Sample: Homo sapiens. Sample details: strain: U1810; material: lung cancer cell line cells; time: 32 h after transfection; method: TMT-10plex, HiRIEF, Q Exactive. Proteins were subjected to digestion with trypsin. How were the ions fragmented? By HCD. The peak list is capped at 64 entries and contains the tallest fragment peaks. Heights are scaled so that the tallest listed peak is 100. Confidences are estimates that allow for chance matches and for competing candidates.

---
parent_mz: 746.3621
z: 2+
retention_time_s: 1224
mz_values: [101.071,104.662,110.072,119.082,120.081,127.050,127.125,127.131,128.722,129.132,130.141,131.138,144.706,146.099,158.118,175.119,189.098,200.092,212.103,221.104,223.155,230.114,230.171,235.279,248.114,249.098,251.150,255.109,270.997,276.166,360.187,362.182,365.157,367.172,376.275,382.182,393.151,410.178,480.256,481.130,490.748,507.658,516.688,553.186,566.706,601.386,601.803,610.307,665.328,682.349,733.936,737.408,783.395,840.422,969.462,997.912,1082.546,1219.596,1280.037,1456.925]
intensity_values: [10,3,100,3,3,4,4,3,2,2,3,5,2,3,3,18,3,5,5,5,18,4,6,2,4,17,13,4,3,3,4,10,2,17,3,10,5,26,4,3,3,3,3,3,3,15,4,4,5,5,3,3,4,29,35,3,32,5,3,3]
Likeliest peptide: [Carbamyl]-TQHLEGTGTFTTR
Assignment confidence: very strong, 99%
Also possible: none in contention
Modified residues: carbamylation on the N-terminus; Elemental formula: C62H98N20O23; Theoretical neutral mass: 1490.7114 Da; Bond coverage: 8 of 12; Protein's organism: Homo sapiens
Interpreted peaks: 110.072 (imm(H)), 969.462 (y9), 1082.546 (y10), 840.422 (y8), 410.178 (b3), 175.119 (y1), 223.155 (internal HL-28), 251.150 (internal HL), 382.182 (a3), 101.071 (imm(Q)), 682.349 (y6), 665.328 (y6-17), 1219.596 (y11), 393.151 (b3-17), 255.109 (b2-18), 610.307 (y11^2+), 360.187 (y3-17), 783.395 (y7), 276.166 (y2), 120.081 (imm(F))